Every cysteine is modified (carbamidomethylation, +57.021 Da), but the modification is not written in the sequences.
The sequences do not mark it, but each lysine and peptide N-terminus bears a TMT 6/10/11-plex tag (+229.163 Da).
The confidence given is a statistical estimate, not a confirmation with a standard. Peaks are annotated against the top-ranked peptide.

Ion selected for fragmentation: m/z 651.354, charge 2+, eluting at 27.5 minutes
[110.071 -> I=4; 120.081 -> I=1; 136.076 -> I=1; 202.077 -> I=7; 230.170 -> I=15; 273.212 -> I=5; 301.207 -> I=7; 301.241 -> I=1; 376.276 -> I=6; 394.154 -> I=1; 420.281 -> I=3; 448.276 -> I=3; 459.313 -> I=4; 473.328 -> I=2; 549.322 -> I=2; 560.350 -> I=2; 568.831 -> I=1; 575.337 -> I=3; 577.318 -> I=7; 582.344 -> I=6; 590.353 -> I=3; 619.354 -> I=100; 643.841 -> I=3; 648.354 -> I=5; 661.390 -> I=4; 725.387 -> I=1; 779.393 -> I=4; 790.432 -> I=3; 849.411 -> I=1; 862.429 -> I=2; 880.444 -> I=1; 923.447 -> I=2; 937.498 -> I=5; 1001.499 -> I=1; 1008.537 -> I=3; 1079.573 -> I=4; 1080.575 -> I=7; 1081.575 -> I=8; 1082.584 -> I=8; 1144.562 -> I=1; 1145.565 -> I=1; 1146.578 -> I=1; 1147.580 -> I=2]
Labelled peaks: 376.276 (y1 +K) | 725.387 (y4 +AMM[Oxidation]) | 1001.499 (y6 +FE) | 301.207 (b1 +A) | 448.276 (b2 +F) | 577.318 (b3 +E) | 648.354 (b4 +A) | 779.393 (b5 +M) | 459.313 (y2-CH4SO) | 590.353 (y3-CH4SO) | 661.390 (y4-CH4SO) | 790.432 (y5-CH4SO) | 937.498 (y6-CH4SO) | 862.429 (b6-CH4SO) | 273.212 (a1) | 420.281 (a2) | 549.322 (a3) | 619.354 (precursor-CH4SO 2+) | 120.081 (immonium F) | 230.170 (whole tag)
Leading candidate: AFEAMM[Oxidation]K, 95%
Modified residues: oxidation on M6
Formula: C52[13C]8H98N10[15N]2O15S2
Calculated monoisotopic mass: 1300.6925 Da
Explained intensity: 71%
Backbone bonds with an ion: 6 of 6
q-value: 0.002
Order taken from the database: none

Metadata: Sample organism: Chryseobacterium sp. P567. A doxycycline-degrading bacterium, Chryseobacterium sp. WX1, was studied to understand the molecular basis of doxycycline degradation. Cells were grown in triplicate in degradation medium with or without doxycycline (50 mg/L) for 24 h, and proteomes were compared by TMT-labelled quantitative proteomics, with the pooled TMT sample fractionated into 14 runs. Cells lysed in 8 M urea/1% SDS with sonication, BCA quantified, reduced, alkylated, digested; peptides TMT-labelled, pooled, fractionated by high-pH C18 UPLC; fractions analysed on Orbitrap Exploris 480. Experimental condition: strain: WX1; material: cells; time: 24 h; medium: doxycycline degradation medium. Protease for the digest: trypsin. Acquisition details: instrument Orbitrap Exploris 480, fragmentation HCD.